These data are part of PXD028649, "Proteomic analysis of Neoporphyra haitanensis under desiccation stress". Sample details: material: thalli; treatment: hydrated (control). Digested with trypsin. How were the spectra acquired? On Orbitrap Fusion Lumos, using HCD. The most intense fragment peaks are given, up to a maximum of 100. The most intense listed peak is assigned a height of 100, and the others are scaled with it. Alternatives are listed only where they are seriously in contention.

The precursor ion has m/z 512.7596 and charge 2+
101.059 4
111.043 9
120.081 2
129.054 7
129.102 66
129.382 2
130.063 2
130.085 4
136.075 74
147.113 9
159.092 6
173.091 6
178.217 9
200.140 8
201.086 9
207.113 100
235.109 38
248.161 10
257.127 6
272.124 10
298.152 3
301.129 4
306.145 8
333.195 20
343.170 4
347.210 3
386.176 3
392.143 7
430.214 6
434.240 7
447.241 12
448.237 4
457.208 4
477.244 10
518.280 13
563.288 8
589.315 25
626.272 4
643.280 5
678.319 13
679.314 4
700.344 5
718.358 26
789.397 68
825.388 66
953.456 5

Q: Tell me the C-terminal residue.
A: Lysine, i.e. K.

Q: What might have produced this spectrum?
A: AKFDEWTK - 99%

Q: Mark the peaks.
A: 120.081 [immonium F]; 129.102 [y1-H2O]; 130.085 [y1-NH3]; 147.113 [y1]; 159.092 [immonium W]; 200.140 [b2]; 248.161 [y2]; 347.210 [b3]; 434.240 [y3]; 477.244 [y7++]; 563.288 [y4]; 678.319 [y5]; 825.388 [y6]; 953.456 [y7]

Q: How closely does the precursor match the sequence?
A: Error +2.0 ppm vs. calculated m/z 512.7585.

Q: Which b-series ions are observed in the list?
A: b2 and b3.

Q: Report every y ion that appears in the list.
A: y1, y2, y3, y4, y5, y6 and y7.